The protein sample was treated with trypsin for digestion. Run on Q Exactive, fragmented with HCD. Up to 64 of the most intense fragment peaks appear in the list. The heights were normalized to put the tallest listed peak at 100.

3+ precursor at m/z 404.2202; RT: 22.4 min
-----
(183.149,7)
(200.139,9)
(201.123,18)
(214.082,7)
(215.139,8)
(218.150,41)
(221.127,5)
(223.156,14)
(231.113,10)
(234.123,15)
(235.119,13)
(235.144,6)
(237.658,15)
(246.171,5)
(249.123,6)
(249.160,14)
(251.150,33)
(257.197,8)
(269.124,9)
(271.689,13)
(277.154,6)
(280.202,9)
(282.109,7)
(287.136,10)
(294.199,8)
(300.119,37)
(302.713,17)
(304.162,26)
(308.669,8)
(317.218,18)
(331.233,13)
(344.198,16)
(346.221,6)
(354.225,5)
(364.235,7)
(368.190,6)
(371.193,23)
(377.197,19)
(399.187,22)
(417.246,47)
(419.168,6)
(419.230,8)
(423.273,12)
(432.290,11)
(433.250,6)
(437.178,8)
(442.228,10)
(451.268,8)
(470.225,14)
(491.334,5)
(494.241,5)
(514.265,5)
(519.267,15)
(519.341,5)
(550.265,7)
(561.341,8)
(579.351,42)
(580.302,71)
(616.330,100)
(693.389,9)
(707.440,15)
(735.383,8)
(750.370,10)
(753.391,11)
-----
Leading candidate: GSSLLHPSDVAK
ID confidence: strong
PTMs: none
Theoretical neutral mass: 1209.6354 Da
Backbone bonds with an ion: 4 of 11
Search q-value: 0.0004
Measured neutral mass: 1209.639 Da
Peak labels:
-----
(183.149,7) [n/a]
(200.139,9) [y(2)-H2O]
(201.123,18) [y(2)-NH3]
(214.082,7) [b(3)-H2O]
(215.139,8) [n/a]
(218.150,41) [y(2)]
(221.127,5) [n/a]
(223.156,14) [n/a]
(231.113,10) [n/a]
(234.123,15) [n/a]
(235.119,13) [n/a]
(235.144,6) [n/a]
(237.658,15) [n/a]
(246.171,5) [n/a]
(249.123,6) [n/a]
(249.160,14) [n/a]
(251.150,33) [n/a]
(257.197,8) [n/a]
(269.124,9) [n/a]
(271.689,13) [n/a]
(277.154,6) [n/a]
(280.202,9) [n/a]
(282.109,7) [internal PSD-H2O]
(287.136,10) [n/a]
(294.199,8) [n/a]
(300.119,37) [internal PSD]
(302.713,17) [n/a]
(304.162,26) [n/a]
(308.669,8) [y(6)++]
(317.218,18) [y(3)]
(331.233,13) [n/a]
(344.198,16) [n/a]
(346.221,6) [n/a]
(354.225,5) [n/a]
(364.235,7) [internal LLH]
(368.190,6) [y(7)-H2O++]
(371.193,23) [n/a]
(377.197,19) [y(7)++]
(399.187,22) [internal PSDV]
(417.246,47) [n/a]
(419.168,6) [n/a]
(419.230,8) [n/a]
(423.273,12) [n/a]
(432.290,11) [n/a]
(433.250,6) [n/a]
(437.178,8) [internal HPSD]
(442.228,10) [n/a]
(451.268,8) [internal SLLH]
(470.225,14) [internal PSDVA]
(491.334,5) [n/a]
(494.241,5) [n/a]
(514.265,5) [n/a]
(519.267,15) [n/a]
(519.341,5) [n/a]
(550.265,7) [n/a]
(561.341,8) [n/a]
(579.351,42) [n/a]
(580.302,71) [n/a]
(616.330,100) [y(6)]
(693.389,9) [n/a]
(707.440,15) [n/a]
(735.383,8) [y(7)-H2O]
(750.370,10) [n/a]
(753.391,11) [y(7)]
-----